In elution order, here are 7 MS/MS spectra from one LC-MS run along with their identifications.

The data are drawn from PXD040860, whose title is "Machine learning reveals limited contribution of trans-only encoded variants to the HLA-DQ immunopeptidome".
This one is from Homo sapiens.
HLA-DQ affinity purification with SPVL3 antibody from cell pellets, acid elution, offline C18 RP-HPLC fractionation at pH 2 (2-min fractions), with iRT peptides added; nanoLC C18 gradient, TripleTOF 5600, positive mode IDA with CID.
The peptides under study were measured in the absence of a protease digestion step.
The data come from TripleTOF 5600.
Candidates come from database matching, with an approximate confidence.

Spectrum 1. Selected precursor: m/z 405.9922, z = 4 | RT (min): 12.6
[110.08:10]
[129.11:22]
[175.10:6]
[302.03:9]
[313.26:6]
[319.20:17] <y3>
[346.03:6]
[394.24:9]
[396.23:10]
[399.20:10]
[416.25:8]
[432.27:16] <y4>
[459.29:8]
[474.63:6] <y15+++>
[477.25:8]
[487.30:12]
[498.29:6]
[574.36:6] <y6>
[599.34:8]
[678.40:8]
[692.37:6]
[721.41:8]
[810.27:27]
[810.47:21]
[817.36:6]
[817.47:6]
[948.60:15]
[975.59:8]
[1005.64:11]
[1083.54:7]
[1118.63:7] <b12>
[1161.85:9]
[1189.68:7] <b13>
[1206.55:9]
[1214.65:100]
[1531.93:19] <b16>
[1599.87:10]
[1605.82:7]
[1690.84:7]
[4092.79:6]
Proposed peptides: {"AQVKGHGAKVAAALTKA": "90%"}
Mods: none
Source protein: Hemoglobin subunit alpha (HBA, P01966)

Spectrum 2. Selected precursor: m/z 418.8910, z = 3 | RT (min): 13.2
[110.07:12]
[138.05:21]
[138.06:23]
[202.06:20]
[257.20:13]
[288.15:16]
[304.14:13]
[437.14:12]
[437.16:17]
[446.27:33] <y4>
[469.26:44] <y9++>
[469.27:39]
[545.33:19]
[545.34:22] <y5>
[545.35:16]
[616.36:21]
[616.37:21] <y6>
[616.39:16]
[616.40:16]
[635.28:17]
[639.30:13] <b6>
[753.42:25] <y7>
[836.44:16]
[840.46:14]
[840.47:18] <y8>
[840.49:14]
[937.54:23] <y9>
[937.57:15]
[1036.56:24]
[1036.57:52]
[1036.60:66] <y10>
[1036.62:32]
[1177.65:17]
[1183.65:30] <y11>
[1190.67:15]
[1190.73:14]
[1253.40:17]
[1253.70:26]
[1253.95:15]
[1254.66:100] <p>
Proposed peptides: {"AM(ox)VPSHAVVART": "99%"}
Mods: oxidation on M2
Source protein: Serotransferrin (TF, Q29443)

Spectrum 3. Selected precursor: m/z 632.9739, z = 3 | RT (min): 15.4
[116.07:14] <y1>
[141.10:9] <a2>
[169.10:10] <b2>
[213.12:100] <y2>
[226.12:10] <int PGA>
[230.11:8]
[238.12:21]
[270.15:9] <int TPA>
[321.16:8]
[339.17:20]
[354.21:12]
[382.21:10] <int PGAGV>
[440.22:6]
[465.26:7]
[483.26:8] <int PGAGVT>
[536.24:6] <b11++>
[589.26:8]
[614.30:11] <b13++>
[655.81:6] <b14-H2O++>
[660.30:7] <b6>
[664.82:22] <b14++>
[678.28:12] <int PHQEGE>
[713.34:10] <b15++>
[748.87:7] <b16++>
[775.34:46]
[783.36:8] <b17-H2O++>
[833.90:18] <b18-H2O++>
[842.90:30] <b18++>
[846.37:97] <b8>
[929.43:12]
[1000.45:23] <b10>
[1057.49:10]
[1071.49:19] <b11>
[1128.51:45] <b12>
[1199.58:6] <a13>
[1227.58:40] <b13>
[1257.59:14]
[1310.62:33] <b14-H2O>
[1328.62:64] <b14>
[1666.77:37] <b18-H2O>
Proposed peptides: {"APPHQEGEPGAGVTPASTPP": "99%"}
Mods: none
Source protein: WW domain-binding protein 1 (WBP1, Q96G27)

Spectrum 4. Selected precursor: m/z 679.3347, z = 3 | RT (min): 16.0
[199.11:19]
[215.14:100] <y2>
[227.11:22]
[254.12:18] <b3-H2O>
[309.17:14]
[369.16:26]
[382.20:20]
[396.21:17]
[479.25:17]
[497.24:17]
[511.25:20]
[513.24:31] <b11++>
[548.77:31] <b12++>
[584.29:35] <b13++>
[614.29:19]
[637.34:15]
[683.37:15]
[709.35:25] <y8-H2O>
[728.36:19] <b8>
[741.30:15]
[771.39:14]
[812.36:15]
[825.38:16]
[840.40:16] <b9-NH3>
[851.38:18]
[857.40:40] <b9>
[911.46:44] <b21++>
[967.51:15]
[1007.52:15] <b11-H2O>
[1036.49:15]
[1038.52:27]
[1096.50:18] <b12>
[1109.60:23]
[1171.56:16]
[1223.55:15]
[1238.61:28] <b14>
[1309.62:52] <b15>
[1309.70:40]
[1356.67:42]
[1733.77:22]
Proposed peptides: {"SPSAAEKGEPAAAAAPEAGASPV": "90%"}
Mods: none
Source protein: Myristoylated alanine-rich C-kinase substrate (MARCKS, P29966)

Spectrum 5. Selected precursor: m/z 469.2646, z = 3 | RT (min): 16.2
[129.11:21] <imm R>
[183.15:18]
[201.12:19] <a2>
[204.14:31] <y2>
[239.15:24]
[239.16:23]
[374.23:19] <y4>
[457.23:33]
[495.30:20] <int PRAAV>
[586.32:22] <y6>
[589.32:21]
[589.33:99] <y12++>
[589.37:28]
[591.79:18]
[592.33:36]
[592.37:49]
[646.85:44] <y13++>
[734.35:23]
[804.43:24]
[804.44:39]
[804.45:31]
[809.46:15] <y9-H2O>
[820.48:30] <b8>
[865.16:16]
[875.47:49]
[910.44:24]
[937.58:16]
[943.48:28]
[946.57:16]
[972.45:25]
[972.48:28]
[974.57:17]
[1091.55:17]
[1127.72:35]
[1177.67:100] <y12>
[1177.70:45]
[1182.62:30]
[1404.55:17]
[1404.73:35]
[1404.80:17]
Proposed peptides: {"IDPPRAAVPDAVGK": "90%"}
Mods: none

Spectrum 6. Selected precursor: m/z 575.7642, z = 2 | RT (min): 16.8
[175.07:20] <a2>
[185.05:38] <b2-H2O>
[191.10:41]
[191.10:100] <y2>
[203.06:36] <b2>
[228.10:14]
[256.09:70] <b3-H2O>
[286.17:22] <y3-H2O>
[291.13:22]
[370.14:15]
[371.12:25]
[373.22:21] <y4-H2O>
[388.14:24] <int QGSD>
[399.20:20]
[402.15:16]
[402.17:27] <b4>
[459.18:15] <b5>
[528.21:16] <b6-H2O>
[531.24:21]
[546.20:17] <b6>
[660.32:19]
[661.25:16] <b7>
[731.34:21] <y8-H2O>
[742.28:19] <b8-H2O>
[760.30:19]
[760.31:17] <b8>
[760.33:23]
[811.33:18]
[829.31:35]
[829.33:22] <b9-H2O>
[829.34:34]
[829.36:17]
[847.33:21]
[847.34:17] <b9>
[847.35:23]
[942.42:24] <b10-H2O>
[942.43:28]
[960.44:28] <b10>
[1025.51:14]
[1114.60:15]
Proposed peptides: {"DSAQGSDVSLTA": "99%"}
Mods: none

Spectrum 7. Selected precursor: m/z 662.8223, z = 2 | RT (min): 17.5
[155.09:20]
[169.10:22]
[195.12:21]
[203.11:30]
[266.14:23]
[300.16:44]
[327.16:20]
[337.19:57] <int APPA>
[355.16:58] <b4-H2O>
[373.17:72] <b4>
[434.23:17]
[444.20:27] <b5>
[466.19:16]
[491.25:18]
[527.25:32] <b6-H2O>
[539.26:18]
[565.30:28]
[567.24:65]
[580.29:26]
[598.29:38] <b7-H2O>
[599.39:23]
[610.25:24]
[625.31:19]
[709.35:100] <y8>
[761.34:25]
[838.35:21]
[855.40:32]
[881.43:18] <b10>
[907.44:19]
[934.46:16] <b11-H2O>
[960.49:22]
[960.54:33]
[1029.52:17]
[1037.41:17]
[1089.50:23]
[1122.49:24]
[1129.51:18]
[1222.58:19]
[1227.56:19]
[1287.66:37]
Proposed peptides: {"(ac)-SATAATAPPAAPAGE": "90%"}
Mods: acetylation on the N-terminus
Source protein: Vesicle-associated membrane protein 2 (VAMP2, P63027)